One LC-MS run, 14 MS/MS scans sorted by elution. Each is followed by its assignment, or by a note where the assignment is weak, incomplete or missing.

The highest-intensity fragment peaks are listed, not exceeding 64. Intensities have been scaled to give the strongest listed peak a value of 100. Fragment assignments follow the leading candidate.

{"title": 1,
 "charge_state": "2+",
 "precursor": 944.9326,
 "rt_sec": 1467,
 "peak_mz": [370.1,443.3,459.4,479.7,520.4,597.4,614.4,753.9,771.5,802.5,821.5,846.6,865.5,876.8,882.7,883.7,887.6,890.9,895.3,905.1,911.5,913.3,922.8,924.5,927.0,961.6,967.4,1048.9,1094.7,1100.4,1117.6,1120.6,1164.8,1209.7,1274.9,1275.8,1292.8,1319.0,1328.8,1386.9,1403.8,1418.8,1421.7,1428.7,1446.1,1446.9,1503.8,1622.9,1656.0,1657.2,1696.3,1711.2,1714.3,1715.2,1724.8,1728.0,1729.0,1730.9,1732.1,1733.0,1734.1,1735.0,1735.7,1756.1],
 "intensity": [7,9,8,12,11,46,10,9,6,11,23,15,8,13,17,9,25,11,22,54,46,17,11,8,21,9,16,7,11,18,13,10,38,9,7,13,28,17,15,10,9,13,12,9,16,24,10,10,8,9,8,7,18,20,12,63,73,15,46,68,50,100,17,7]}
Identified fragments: y4 = 443.3 | y10 = 1164.8 | y11 = 1292.8 | y12 = 1421.7 | b2 = 597.4 | b8 = 1319.0 | b9 = 1446.9 | b10 = 1503.8 | y6-H2O = 771.5 | y11-H2O = 1274.9 | y11-NH3 = 1275.8 | y12-H2O = 1403.8 | b5-H2O = 865.5 | a9 = 1418.8
Peptide candidates: {"[TMTpro]-YEQGTGC[Carbamidomethyl]W[Dioxidation]QGPNR": "90%"}
Monoisotopic mass: 1887.8494 Da | Intensity explained: 19% | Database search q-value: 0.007

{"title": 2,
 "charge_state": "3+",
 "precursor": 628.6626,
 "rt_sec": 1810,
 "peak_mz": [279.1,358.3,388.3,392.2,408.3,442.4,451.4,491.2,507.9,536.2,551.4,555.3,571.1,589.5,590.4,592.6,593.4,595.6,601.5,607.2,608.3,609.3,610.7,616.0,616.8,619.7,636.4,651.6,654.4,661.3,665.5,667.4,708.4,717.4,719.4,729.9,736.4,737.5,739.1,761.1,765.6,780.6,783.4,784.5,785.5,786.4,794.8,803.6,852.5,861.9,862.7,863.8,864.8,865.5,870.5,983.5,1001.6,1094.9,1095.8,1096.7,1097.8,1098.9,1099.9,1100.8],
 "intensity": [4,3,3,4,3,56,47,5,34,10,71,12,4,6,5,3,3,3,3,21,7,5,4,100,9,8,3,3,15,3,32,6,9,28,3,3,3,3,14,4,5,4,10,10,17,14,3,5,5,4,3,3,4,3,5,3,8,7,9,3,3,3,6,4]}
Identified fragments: y1 = 451.4 | y2^2 = 442.4 | y3^2 = 507.9 | y4^2 = 551.4 | y5^2 = 616.0 | y6^2 = 665.5 | y7^2 = 739.1 | y8^2 = 803.6 | y8^3 = 536.2 | b2 = 279.1 | b3 = 408.3 | b4 = 555.3 | b5 = 654.4 | b6 = 783.4 | b7 = 870.5 | b8 = 1001.6 | b9^2 = 717.4 | y5-H2O^2 = 607.2 | b5-H2O = 636.4 | b8-H2O = 983.5 | b9-H2O^2 = 708.4
Peptide candidates: {"YDEM[Oxidation]VESMK[TMTpro]K[TMTpro]": "99%"}
Monoisotopic mass: 1882.9666 Da | Intensity explained: 70% | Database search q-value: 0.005

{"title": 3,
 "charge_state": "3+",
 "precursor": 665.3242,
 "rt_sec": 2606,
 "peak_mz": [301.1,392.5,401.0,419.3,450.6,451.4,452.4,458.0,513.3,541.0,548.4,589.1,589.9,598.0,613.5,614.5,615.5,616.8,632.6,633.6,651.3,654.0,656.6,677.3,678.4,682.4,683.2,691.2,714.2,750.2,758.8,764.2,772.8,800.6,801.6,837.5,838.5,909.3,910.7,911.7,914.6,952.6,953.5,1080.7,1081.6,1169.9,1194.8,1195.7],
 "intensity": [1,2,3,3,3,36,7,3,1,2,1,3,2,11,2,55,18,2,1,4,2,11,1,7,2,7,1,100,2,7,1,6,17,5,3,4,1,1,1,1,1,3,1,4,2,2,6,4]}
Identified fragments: y1 = 451.4 | y2 = 614.5 | y3 = 800.6 | y3^2 = 401.0 | y4^2 = 458.0 | b3 = 677.3 | b4 = 837.5 | b5 = 952.6 | b6 = 1080.7 | b7 = 1194.8 | b7^2 = 598.0 | b8^2 = 691.2 | b9^2 = 772.8 | b7-H2O^2 = 589.1 | y1 iso1 = 452.4 | y2 iso1 = 615.5 | b3 iso1 = 678.4 | y3 iso1 = 801.6 | b4 iso1 = 838.5 | b5 iso1 = 953.5 | b6 iso1 = 1081.6 | b7 iso1 = 1195.7
Peptide candidates: {"[TMTpro]-NEEC[Carbamidomethyl]DQNWYK[TMTpro]": "99%"}
Monoisotopic mass: 1992.9497 Da | Intensity explained: 81% | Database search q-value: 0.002

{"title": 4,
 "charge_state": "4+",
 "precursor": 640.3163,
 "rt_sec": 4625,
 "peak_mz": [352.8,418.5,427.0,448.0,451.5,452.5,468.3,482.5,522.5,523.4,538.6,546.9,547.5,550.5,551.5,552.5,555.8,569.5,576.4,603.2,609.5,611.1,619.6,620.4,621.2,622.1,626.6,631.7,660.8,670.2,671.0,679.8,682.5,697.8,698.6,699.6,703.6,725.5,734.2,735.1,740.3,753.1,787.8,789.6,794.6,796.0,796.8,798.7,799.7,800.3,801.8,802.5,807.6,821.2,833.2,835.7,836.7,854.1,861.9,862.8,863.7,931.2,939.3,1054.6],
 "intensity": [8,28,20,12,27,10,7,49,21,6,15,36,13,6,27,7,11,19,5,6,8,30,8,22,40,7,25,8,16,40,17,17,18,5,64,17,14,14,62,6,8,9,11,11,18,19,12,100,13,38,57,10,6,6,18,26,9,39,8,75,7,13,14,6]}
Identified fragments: none
Peptide candidates: no confident match

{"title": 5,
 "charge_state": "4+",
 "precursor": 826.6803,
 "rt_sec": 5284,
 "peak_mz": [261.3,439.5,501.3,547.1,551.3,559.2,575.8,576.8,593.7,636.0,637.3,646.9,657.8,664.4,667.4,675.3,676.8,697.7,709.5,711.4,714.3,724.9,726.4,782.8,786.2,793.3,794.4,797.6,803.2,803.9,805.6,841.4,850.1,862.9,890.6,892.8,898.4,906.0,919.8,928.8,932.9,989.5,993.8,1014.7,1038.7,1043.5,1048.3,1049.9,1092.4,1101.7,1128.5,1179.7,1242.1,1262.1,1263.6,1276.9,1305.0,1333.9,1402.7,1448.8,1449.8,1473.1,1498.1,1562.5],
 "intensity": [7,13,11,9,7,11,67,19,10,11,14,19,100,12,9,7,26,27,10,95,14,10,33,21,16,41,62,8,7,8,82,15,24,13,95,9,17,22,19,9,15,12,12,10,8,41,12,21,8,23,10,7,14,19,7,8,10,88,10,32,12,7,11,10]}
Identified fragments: y5 = 593.7 | y6 = 664.4 | y7 = 793.3 | y8 = 890.6 | y10 = 1092.4 | y11 = 1179.7 | y12 = 1276.9 | y13 = 1333.9 | y13^2 = 667.4 | y14 = 1448.8 | y14^2 = 724.9 | y16^2 = 850.1 | y20^2 = 1049.9 | b6^2 = 646.9 | b7^2 = 711.4 | b9^2 = 803.9 | b11^2 = 928.8 | b12^3 = 657.8 | b13^2 = 1014.7 | b14^3 = 709.5 | b17^3 = 805.6 | b4^2 or y10^2 = 547.1 | y14 iso1 = 1449.8
Peptide candidates: {"[TMTpro]-EK[TMTpro]PELSEPSHLN[Deamidated]GPSSDPEAAFLSR": "95%"}
Monoisotopic mass: 3302.6916 Da | Intensity explained: 51% | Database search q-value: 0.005

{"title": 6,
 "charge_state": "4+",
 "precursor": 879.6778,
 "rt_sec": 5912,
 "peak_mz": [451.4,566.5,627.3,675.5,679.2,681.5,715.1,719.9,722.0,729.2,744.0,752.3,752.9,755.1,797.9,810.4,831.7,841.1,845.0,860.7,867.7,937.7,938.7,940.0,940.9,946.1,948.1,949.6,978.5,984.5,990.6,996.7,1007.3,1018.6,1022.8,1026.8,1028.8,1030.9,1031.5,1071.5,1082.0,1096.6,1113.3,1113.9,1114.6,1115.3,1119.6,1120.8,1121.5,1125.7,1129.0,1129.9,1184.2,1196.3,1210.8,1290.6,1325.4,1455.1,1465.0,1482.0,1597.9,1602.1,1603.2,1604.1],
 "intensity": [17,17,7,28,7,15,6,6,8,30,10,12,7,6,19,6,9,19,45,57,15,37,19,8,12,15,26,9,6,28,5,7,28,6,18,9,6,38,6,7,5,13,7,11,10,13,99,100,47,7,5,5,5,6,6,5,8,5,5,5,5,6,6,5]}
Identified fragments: y1 = 451.4 | y2 = 566.5 | y3 = 681.5 | y5 = 867.7 | y6 = 996.7 | y7 = 1125.7 | y12^2 = 845.0 | y15^2 = 1030.9 | y16^3 = 831.7 | y17^3 = 860.7 | y19^3 = 948.1 | b4 = 675.5 | b6 = 937.7 | b8^2 = 729.2 | b12^2 = 949.6 | b13^2 = 1007.3 | b14^2 = 1071.5 | b15^2 = 1120.8 | b16^2 = 1196.3 | b18^2 = 1325.4 | y6-H2O = 978.5
Peptide candidates: {"[TMTpro]-PTGDFDSK[TMTpro]PSWADQVEEEGEDDK[TMTpro] with a sodium ion in place of a proton (+21.982 Da); the site is not settled": "90%"}

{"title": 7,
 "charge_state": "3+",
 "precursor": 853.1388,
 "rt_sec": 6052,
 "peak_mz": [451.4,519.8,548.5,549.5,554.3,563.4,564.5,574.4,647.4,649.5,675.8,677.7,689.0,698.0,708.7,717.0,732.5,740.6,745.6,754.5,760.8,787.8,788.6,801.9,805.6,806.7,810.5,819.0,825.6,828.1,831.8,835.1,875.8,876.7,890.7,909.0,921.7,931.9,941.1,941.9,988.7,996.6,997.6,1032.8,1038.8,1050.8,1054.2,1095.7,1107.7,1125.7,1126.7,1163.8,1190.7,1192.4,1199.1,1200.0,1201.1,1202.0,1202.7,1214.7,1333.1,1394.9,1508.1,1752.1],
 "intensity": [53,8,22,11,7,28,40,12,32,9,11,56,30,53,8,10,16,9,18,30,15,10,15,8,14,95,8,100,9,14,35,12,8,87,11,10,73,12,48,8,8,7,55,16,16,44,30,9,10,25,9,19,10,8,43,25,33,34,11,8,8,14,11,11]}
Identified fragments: y1 = 451.4 | y2 = 564.5 | y3 = 677.7 | y4 = 806.7 | y5 = 921.7 | y6 = 1050.8 | y7 = 1163.8 | y10^2 = 717.0 | y11^2 = 760.8 | b6 = 1038.8 | b6^2 = 519.8 | b7 = 1125.7 | b7^2 = 563.4 | b9^2 = 647.4 | b10 = 1394.9 | b10^2 = 698.0 | b11^2 = 754.5 | b12^2 = 819.0 | b13 = 1752.1 | b13^2 = 876.7 | b14^2 = 941.1 | b15^2 = 997.6 | b16^2 = 1054.2 | y4-H2O = 788.6 | y13-H2O^2 = 875.8 | b7-H2O = 1107.7 | b10-H2O^2 = 689.0 | b11-H2O^2 = 745.6 | b15-H2O^2 = 988.7 | a2 = 548.5 | b7 iso1 = 1126.7
Peptide candidates: {"[TMTpro]-DRDVTFSPATIEN[Deamidated]ELIK[TMTpro]": "99%"}
Monoisotopic mass: 2556.3932 Da | Intensity explained: 70% | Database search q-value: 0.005

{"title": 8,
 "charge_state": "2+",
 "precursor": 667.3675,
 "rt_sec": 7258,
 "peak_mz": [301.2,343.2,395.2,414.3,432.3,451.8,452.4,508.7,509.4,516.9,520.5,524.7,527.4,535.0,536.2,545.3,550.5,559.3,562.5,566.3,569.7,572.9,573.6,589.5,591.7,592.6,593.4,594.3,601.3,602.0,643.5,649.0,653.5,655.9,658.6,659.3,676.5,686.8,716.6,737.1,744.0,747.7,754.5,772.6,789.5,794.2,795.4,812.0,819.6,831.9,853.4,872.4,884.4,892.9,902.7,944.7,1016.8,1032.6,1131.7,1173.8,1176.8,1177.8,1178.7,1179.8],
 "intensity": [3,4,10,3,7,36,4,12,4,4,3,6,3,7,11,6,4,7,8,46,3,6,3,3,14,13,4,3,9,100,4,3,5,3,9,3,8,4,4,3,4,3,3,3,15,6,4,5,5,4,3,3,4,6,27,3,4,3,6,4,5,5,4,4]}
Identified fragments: y4 = 432.3 | b3 = 562.5 | b4 = 676.5 | b5 = 789.5 | b6 = 902.7 | b7 = 1016.8 | b8 = 1131.7 | y4-H2O = 414.3 | y5-H2O = 527.4 | y7-H2O = 754.5
Peptide candidates: {"[TMTpro]-DAANLLNDAL": "99%"}
Monoisotopic mass: 1332.7210 Da | Intensity explained: 16% | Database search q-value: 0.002

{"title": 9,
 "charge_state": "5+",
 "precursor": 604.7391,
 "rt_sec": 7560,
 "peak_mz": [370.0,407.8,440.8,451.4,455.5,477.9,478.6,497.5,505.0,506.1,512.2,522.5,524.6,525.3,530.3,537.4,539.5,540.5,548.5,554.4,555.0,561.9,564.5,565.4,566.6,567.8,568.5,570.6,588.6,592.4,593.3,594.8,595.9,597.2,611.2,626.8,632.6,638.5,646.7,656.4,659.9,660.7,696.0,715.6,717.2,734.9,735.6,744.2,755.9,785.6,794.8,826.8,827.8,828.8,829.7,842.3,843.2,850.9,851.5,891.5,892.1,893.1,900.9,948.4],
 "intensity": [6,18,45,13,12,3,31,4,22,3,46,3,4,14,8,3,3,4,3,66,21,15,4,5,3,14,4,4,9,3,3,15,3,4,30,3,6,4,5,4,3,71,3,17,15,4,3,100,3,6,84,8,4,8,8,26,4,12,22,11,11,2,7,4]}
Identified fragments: y7 = 842.3 | y12^2 = 715.6 | y13^2 = 744.2 | y14^3 = 530.3 | y15^2 = 850.9 | y15^3 = 567.8 | b3^2 = 455.5 | b4^2 = 505.0 | b5^2 = 554.4 | b6^2 = 611.2 | b7^2 = 660.7 | b8^2 = 717.2 | b18^3 = 828.8 | y14^2 or b17^3 = 794.8 | y7 iso1 = 843.2
Peptide candidates: {"[TMTpro]-K[TMTpro]GDVVIVLTGW[Trp->Kynurenin]RPGSGFTNTM[Oxidation]R": "80%"}

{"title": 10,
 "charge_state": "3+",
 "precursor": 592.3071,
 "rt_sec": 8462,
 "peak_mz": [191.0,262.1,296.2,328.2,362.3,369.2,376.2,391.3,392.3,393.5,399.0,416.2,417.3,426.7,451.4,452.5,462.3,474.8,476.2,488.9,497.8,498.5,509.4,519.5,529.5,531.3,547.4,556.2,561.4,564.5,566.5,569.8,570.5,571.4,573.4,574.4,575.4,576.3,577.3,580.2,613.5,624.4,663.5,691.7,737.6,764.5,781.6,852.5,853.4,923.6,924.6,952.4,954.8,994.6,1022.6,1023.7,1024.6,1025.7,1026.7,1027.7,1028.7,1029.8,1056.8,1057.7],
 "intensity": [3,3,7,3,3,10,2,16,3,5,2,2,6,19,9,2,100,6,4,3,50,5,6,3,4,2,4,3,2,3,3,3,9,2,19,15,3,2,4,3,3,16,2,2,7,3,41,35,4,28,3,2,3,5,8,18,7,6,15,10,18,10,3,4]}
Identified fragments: y5^2 = 296.2 | y6 = 781.6 | y6^2 = 391.3 | b1 = 362.3 | b2 = 509.4 | b3 = 624.4 | b4 = 737.6 | b4^2 = 369.2 | b7 = 994.6 | b7^2 = 497.8 | y5-H2O = 573.4 | y6-NH3 = 764.5 | y8^2 or b6^2 = 462.3 | y7 or b5 = 852.5 | y8 or b6 = 923.6
Peptide candidates: {"[TMTpro]-GFDLDAAW[Trp->Kynurenin]PTFAR": "90%"}
Monoisotopic mass: 1773.9011 Da | Intensity explained: 57% | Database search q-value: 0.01

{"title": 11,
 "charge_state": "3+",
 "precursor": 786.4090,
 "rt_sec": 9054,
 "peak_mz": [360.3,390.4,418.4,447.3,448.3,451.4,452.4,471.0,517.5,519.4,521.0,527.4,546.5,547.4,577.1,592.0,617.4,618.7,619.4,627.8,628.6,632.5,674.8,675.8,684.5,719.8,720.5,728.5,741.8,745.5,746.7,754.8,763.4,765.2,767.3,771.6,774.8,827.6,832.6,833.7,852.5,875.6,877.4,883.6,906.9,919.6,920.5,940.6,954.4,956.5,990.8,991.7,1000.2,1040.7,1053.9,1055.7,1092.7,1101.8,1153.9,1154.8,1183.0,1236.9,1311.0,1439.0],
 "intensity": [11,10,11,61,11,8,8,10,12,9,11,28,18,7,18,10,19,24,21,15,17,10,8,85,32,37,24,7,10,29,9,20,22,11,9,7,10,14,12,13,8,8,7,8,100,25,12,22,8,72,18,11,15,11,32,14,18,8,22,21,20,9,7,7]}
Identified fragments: y3 = 360.3 | y4 = 447.3 | y5 = 546.5 | y6 = 617.4 | y7 = 745.5 | y8 = 832.6 | y9 = 919.6 | b1 = 418.4 | b5 = 852.5 | b7 = 1040.7 | b8 = 1153.9 | b10^2 = 684.5 | b11 = 1439.0 | b11^2 = 719.8 | b12^2 = 763.4 | b15^2 = 906.9 | b16^2 = 956.5 | y7-NH3 = 728.5 | y17-H2O^2 = 875.6 | b10-H2O^2 = 675.8 | a1 = 390.4 | y10 or b17-H2O^2 = 990.8 | y4 iso1 = 448.3 | y5 iso1 = 547.4 | y7 iso1 = 746.7 | y9 iso1 = 920.5
Peptide candidates: {"[TMTpro]-LGN[Deamidated]DFMGITLASSQAVSNAR": "90%"}
Monoisotopic mass: 2356.2018 Da | Intensity explained: 56% | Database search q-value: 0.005

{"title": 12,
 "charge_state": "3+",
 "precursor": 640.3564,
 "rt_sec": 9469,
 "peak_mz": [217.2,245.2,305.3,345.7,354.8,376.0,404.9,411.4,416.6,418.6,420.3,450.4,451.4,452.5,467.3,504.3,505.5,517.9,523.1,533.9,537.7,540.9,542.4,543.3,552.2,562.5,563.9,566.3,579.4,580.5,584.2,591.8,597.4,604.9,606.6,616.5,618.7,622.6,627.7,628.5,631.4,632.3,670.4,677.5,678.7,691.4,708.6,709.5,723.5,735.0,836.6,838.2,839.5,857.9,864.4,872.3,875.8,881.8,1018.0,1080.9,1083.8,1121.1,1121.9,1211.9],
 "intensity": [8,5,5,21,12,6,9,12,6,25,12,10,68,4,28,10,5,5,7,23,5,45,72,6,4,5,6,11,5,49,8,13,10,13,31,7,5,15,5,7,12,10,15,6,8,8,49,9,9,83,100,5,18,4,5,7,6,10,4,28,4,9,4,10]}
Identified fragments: y1 = 451.4 | y2 = 580.5 | y3 = 708.6 | y3^2 = 354.8 | y4 = 839.5 | y4^2 = 420.3 | y6 = 1083.8 | y6^2 = 542.4 | b2 = 505.5 | b3 = 723.5 | b4 = 836.6 | b5^2 = 467.3 | b6^2 = 540.9 | b7 = 1211.9 | b7^2 = 606.6 | b8^2 = 670.4 | b9^2 = 735.0 | y2-H2O = 562.5 | b7-H2O^2 = 597.4 | y1 iso1 = 452.5 | y3 iso1 = 709.5
Peptide candidates: {"[TMTpro]-ISW[Dioxidation]IPFMQEK[TMTpro]": "90%"}
Monoisotopic mass: 1918.0520 Da | Intensity explained: 62% | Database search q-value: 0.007

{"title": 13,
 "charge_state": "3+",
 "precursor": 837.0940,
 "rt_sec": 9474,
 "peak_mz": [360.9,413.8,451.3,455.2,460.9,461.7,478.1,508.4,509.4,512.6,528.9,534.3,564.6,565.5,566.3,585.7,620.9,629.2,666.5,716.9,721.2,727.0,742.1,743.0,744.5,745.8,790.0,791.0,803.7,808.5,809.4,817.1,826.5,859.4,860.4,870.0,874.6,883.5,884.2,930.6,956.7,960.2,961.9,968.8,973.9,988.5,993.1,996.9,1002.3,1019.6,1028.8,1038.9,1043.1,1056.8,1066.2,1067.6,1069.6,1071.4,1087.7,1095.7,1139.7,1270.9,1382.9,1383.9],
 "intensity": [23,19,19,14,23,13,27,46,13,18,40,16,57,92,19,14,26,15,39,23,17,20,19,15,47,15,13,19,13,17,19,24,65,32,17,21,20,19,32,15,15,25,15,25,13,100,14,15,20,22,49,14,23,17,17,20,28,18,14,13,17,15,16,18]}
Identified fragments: y1 = 451.3 | y2 = 508.4 | y3 = 565.5 | y4 = 666.5 | y5 = 826.5 | y5^2 = 413.8 | y7 = 1056.8 | y7^2 = 528.9 | y8^2 = 564.6 | y11^2 = 721.2 | y14^2 = 883.5 | y16^2 = 968.8 | b7 = 744.5 | b8 = 859.4 | b10 = 1069.6 | b13 = 1382.9 | y5-H2O = 808.5 | b4-H2O = 455.2 | y2 iso1 = 509.4 | y3 iso1 = 566.3 | b8 iso1 = 860.4
Peptide candidates: {"EDVETGLDPLSLLATEC[Carbamidomethyl]TGGK[TMTpro]": "99%"}
Monoisotopic mass: 2508.2590 Da | Intensity explained: 42% | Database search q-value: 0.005

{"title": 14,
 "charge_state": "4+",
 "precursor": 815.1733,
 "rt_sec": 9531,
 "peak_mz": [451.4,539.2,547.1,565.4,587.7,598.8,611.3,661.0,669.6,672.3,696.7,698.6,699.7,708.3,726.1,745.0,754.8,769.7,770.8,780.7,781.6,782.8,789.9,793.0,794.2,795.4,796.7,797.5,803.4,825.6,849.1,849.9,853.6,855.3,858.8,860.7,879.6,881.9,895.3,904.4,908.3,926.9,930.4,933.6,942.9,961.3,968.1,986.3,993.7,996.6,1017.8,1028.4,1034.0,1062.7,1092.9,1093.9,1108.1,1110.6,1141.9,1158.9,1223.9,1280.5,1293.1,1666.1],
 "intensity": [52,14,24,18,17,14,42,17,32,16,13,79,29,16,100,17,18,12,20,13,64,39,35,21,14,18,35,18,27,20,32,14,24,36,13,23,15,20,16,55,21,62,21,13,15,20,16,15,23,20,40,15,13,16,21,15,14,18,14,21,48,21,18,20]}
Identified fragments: y1 = 451.4 | y2 = 611.3 | y3 = 698.6 | y10^2 = 796.7 | y12^2 = 904.4 | y14^2 = 1017.8 | b4 = 781.6 | b6 = 993.7 | b7^2 = 547.1 | b9^2 = 669.6 | b10^2 = 726.1 | b11^2 = 769.7 | b13^2 = 926.9 | b18^2 = 1223.9 | b19^2 = 1280.5 | y12-H2O^2 = 895.3 | y11^2 or b5-H2O = 860.7 | y3 iso1 = 699.7
Peptide candidates: {"[TMTpro]-IYEAPDVMNLSQWSLQHEISC[Carbamidomethyl]K[TMTpro] as its M+1 isotope": "98%"}
Monoisotopic mass: 3255.6554 Da | Intensity explained: 47% | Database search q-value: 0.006

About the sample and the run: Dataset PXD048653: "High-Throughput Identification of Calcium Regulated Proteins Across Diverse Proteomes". The sample was obtained from Homo sapiens. Sample details: strain: HEK293T; material: cell lysate, soluble fraction after heating; treatment: thermal gradient 42-62 °C (PISA). The proteins were cleaved with trypsin. For these measurements the instrument was Orbitrap Eclipse and fragmentation was done by CID. Fragment tolerance: 0.5 m/z.